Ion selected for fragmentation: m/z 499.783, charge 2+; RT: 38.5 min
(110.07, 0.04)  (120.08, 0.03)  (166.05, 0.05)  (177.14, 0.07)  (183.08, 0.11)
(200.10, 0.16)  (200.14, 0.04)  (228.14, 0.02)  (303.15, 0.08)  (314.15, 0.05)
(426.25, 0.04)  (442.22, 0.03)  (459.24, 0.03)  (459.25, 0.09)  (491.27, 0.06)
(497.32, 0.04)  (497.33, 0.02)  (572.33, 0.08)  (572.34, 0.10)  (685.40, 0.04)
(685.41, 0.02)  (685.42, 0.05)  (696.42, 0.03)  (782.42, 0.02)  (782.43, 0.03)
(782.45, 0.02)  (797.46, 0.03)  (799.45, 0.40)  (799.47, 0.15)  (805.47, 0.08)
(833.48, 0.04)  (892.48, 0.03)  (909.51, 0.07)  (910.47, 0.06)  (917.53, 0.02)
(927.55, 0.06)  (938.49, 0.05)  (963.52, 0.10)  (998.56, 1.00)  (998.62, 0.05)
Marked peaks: 303.15 y2 | 459.25 y3 | 572.33 y4 | 685.41 y5 | 799.45 y6 | 200.10 b2 | 314.15 b3 | 696.42 b6 | 833.48 b7 | 442.22 y3-NH3 | 782.43 y6-NH3 | 183.08 b2-NH3 | 491.27 p-NH3^2 | 998.56 p | 497.32 NLIR internal | 110.07 immonium H | 120.08 immonium F
Sequences that fit:
  AQNLIRHF [99%]
Modifications: none | Elemental formula: C45H71N15O11 | Monoisotopic mass: 997.5457 Da | Explained intensity: 65% | Bond coverage: 6 of 7 | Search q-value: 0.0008 | Protein match: ATP-dependent DNA helicase Q5 (RECQL5, O94762) | Residues: 963-970 | Taxon: Homo sapiens | Measured neutral mass: 997.551 Da | Order taken from the database: A1-Q2

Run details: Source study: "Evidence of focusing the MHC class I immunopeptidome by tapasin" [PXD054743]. Sample organism: Homo sapiens. Recorded for this sample: strain: LCL 721.220; material: B-lymphoblast cell line; genotype: HLA-B*44:02 with tapasin; extract: MHC class I immunoaffinity purified peptides, acid eluted; fraction: 8. The workflow contained no protease digestion step. For these measurements the instrument was TripleTOF 5600.